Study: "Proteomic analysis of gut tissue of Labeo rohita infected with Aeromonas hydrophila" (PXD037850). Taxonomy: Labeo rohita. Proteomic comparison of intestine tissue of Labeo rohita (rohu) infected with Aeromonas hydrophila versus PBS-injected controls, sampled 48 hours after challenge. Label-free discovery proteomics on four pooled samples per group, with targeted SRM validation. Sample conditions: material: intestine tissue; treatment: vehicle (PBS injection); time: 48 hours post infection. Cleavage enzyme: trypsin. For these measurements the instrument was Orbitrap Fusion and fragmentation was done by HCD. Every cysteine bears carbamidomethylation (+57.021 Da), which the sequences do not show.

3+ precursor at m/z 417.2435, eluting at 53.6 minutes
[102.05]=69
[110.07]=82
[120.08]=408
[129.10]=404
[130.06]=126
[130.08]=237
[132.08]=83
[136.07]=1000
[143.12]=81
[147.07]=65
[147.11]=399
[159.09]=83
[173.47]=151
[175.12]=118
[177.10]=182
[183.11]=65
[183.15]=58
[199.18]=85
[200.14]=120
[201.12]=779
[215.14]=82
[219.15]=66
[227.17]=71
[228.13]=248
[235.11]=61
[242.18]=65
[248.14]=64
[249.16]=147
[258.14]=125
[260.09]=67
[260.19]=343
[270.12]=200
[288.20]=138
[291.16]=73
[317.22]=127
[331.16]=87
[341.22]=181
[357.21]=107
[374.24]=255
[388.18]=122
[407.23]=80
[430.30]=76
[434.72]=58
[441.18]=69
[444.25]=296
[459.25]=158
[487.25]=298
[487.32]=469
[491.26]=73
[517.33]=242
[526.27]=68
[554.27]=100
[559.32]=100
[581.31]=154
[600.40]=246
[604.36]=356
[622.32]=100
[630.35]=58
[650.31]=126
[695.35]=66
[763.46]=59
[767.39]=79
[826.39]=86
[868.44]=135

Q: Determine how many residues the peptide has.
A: It contains 12 residues.

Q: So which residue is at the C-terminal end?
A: K = lysine.

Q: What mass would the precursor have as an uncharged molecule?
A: Neutral mass = 3 × (m/z − 1.00728) = 1248.709 Da.

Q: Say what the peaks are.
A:
ion	m/z
y1	147.11
y2	260.19
y3	317.22
y4	374.24
y7	763.46
b3	260.09
b5	487.25
b7++	357.21
y1-H2O	129.10
y1-NH3	130.08
y2-H2O	242.18
a5	459.25
int(GGL)	228.13
imm Y	136.07

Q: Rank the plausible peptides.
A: DSGVKLLYGGLK
Chance of being right: 98%
Other candidates: nothing close
Looks chimeric with: VGIITWHPTAR/3 at m/z 417.57, with y1 175.12, y4 444.25, y5 581.31, y6 767.39, y7 868.44